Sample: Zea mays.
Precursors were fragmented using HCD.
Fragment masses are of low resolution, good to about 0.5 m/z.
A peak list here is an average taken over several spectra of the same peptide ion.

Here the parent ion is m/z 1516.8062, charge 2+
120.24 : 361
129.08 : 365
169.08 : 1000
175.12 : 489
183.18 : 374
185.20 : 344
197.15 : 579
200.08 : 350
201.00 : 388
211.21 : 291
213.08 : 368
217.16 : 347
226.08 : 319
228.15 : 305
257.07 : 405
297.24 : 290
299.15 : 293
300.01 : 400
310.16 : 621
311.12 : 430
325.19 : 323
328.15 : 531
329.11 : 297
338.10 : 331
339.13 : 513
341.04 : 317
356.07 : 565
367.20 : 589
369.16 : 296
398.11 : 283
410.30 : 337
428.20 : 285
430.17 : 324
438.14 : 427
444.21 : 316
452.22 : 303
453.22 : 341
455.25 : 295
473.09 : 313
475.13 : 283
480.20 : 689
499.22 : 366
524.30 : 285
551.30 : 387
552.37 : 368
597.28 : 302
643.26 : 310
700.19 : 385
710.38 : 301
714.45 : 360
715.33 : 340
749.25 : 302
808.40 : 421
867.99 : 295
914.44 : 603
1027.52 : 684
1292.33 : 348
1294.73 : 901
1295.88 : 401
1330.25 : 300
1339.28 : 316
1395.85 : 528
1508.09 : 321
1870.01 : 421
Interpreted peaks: 1294.73 (y13), 1027.52 (y10), 914.44 (y9), 356.07 (b4), 1395.85 (y14), 339.13 (b4-NH3), 175.12 (y1), 1870.01 (y18), 257.07 (b3), 1295.88 (y13 isotope), 120.24 (imm F), 714.45 (y7), 200.08 (b2), 453.22 (b5), 338.10 (b4-H2O), 1508.09 (prec-H2O^2), 1339.28 (y27^2), 473.09 (y4), 643.26 (y6), 1330.25 (y27-H2O^2), 455.25 (y4-H2O), 524.30 (a6)
Call: QAGVPVIGLAAGEPDFDTPAVIAEAGINAIR
Match probability: 90%
Runners-up: none close
Molecular formula: C135H218N36O43
Monoisotopic mass: 3031.5978 Da
Share of listed intensity explained: 37%
Bonds covered: 13 of 30
Order not shown by the fragments: Q1-A2, V6-E13, P14-D17, P19-V21, A23-E24, G26-I27, N28-I30